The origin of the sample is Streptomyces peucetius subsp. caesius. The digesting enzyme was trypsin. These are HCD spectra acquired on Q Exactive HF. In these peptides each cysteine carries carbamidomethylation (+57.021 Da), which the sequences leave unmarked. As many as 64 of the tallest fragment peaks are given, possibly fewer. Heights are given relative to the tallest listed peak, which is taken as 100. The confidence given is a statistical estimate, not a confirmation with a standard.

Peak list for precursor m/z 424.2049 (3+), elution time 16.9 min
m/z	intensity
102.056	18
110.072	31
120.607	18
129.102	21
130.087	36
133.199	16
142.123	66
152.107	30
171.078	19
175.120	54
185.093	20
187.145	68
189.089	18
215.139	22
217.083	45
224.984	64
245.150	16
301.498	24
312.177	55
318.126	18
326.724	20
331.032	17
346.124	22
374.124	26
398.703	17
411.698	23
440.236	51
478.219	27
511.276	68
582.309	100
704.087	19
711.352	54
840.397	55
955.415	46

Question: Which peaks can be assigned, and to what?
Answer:
175.120,y(1)
312.177,y(2)
440.236,y(3)
511.276,y(4)
582.309,y(5)
711.352,y(6)
840.397,y(7)
955.415,y(8)
478.219,y(8)(2+)
215.139,b(2)
411.698,y(7)-H2O(2+)
187.145,a(2)
189.089,internal TD-CO
217.083,internal TD
346.124,internal TDE
102.056,Imm-E
110.072,Imm-H

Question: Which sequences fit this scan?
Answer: LTTDEEAAQHR
Certainty: 98%
Close rivals: none found

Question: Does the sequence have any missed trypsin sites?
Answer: Missed cleavages: none.

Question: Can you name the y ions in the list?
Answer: y1, y2, y3, y4, y5, y6, y7 and y8.

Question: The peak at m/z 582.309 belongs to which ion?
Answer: m/z 582.309 is identified as y(5), representing the last 5 residues (AAQHR), charge 1+.

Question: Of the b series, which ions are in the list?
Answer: b2.